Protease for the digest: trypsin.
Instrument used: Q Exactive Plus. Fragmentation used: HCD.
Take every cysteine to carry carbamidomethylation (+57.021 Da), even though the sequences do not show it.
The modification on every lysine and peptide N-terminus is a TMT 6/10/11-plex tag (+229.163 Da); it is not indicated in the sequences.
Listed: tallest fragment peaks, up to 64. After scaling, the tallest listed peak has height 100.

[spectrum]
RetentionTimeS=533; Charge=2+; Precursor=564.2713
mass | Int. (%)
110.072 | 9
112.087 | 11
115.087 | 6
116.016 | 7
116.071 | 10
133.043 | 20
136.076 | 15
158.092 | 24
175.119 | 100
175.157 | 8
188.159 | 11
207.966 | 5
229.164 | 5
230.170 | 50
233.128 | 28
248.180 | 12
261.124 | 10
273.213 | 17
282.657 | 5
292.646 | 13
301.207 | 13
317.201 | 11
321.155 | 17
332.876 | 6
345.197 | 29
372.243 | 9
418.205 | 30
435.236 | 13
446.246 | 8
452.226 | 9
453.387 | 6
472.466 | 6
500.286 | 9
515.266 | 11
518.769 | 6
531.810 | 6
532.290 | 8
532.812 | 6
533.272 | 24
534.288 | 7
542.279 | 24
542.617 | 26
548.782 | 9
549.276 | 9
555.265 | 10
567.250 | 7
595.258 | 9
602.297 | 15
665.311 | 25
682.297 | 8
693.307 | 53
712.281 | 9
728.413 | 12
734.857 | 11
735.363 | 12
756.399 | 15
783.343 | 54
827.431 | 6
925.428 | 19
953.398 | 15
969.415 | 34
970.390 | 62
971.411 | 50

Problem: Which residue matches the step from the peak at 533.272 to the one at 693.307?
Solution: The two peaks differ by 160.035; this matches cysteine (C) with carbamidomethylation, residue mass 160.031.

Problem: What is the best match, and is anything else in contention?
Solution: DTSCPYR
Est. probability: 0.99

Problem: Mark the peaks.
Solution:
mz,ion
175.119,y1
435.236,y3
595.258,y4
682.297,y5
783.343,y6
345.197,b1
446.246,b2
533.272,b3
693.307,b4
158.092,y1-NH3
321.155,y2-NH3
418.205,y3-NH3
515.266,b3-H2O
317.201,a1
665.311,a4
555.265,p-H2O++
112.087,immonium R-NH3
133.043,immonium C(cam)
136.076,immonium Y
230.170,whole tag

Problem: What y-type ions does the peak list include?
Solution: y1, y3, y4, y5 and y6.

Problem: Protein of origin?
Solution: KAT8 regulatory NSL complex subunit 1 like (KANSL1L, A0A8V0YAS4), residues 589 to 595.

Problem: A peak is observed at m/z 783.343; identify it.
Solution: The peak at m/z 783.343 comes from y6, that is, the last 6 residues (TSCPYR), charge 1+.